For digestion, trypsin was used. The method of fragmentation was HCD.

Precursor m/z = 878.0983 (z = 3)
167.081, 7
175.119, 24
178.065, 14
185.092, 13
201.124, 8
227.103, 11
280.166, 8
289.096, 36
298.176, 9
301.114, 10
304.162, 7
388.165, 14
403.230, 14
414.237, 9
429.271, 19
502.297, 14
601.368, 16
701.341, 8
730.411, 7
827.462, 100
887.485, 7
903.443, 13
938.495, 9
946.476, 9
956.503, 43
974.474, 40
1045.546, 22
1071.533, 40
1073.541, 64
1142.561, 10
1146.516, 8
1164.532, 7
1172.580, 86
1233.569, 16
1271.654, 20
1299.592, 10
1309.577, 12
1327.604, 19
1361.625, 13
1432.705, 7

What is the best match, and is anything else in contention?
ADNMIRTTAVC[Carbamidomethyl]QVTDEPEVVVER (confidence 99%)

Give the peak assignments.
y7 (827.462) | y10 (1172.580) | b10 (1073.541) | y8 (956.503) | b9 (974.474) | y9 (1071.533) | int(C[Carbamidomethyl]Q) (289.096) | y1 (175.119) | a10 (1045.546) | y11 (1271.654) | b11 (1233.569) | y5 (601.368) | y4 (502.297) | int(VC[Carbamidomethyl]Q) (388.165) | y3 (403.230) | b12 (1361.625) | b8 (903.443) | int(EP) (227.103) | b3 (301.114) | y8-18 (938.495) | y7^2 (414.237) | a9 (946.476) | b6 (701.341) | int(VT) (201.124) | y6 (730.411) | y2 (304.162)

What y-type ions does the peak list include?
y1, y2, y3, y4, y5, y6, y7, y8, y9, y10 and y11.